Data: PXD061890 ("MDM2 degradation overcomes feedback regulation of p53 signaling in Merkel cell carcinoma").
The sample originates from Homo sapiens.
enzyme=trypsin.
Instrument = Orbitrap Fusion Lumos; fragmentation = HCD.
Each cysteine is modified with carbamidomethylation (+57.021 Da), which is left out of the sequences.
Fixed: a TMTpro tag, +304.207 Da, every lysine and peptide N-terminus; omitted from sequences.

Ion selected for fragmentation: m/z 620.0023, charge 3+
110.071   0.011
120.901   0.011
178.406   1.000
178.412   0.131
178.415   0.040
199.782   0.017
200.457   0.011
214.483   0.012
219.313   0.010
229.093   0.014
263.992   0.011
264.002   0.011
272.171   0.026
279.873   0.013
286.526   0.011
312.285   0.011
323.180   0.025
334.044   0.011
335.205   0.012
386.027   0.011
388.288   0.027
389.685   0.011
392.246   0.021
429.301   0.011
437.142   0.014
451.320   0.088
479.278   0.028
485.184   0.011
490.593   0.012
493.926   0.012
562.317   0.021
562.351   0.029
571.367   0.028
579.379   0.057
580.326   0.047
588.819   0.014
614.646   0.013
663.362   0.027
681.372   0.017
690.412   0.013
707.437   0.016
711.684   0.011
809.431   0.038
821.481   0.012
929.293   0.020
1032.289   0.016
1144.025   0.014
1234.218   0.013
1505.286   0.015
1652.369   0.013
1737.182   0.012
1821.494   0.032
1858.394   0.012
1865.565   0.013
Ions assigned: 392.246 -> b1; 451.320 -> y1; 479.278 -> b2; 562.317 -> b3-18; 562.351 -> y2-17; 579.379 -> y2; 580.326 -> b3; 663.362 -> b4-18; 681.372 -> b4; 690.412 -> y3-17; 707.437 -> y3; 809.431 -> b5; 821.481 -> y4
Top hit: SSTTQNNNQQK 99%
Species: Homo sapiens
Observed mass: 1856.985 Da
Order not shown by the fragments: none